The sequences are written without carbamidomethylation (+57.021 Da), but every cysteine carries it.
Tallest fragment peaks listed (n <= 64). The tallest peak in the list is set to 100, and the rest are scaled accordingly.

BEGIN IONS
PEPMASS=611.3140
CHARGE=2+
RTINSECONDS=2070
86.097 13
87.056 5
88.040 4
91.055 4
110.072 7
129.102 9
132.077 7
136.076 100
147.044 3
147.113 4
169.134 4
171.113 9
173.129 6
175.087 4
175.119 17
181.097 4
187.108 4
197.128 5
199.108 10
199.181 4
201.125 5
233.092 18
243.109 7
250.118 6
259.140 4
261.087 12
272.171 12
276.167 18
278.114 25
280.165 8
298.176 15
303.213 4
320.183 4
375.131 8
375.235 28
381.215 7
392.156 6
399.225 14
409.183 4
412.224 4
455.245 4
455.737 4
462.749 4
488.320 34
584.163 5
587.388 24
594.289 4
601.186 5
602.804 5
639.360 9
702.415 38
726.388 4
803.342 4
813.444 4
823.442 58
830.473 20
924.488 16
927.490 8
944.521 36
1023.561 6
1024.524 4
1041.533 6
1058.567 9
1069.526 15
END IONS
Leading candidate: YNNQDVIVTR (high, 99%)
Mods: none
Calculated monoisotopic mass: 1220.6149 Da
Error: -1.2 ppm
Backbone bonds with an ion: 9 of 9
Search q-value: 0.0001
Stretches of unproven order: none
What each peak is: 175.119 y1; 276.167 y2; 375.235 y3; 488.320 y4; 587.388 y5; 702.415 y6; 830.473 y7; 944.521 y8; 1058.567 y9; 278.114 b2; 392.156 b3; 259.140 y2-NH3; 813.444 y7-NH3; 927.490 y8-NH3; 1041.533 y9-NH3; 261.087 b2-NH3; 375.131 b3-NH3; 250.118 a2; 602.804 precursor-NH3^2; 173.129 int(VT-CO); 201.125 int(VT); 243.109 int(NQ); 86.097 imm L/I; 87.056 imm N; 88.040 imm D; 136.076 imm Y

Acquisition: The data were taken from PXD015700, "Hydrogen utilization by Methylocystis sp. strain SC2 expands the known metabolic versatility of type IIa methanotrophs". The origin of the sample is Methylocystis hydrogenophila. Recorded for this sample: strain: SC2; material: cells. Digestion was done with trypsin. For these measurements the instrument was Q Exactive.